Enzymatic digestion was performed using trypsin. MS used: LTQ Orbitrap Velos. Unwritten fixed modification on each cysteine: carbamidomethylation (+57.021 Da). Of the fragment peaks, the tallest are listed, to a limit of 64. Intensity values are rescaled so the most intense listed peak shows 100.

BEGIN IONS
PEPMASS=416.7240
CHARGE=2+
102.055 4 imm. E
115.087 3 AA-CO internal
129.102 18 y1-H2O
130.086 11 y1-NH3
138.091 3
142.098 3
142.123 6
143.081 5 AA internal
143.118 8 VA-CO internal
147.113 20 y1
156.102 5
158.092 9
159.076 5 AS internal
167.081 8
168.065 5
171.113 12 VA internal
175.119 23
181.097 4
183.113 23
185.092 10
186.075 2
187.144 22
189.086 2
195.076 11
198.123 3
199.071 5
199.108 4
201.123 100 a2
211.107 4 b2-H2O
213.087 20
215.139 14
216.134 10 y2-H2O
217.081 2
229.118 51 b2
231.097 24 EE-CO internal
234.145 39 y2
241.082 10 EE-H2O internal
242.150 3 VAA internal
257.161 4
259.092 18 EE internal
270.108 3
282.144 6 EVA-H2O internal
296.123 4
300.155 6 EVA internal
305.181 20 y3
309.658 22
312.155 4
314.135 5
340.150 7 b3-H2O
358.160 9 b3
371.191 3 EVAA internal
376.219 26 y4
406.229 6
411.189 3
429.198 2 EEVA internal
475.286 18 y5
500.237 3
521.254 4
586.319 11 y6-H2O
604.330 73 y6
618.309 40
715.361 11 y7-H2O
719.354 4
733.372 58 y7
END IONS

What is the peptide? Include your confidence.
#1 VEEVAASK 99%